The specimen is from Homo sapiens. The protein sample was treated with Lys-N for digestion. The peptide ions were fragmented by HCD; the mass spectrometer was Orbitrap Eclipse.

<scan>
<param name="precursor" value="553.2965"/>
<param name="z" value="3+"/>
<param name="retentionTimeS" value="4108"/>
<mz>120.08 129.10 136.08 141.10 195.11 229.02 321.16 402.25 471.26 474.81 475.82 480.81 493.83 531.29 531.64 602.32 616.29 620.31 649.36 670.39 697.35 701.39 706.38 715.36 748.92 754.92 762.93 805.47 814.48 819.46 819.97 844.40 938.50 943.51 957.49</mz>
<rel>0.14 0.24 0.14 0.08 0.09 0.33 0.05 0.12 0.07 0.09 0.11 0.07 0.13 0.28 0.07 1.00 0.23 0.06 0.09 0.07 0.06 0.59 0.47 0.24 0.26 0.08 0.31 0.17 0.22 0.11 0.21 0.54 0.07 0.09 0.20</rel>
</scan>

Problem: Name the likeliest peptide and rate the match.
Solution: KVTDDGVELVAENLR
Estimated confidence: firm

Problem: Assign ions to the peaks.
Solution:
y3	402.25
y4	531.29
y5	602.32
y6	701.39
y7	814.48
y8	943.51
b6	616.29
b7	715.36
b8	844.40
b9	957.49
b7-18	697.35

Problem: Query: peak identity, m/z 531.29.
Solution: The ion y4 gives the peak at m/z 531.29; it corresponds to the last 4 residues (ENLR), charge 1+.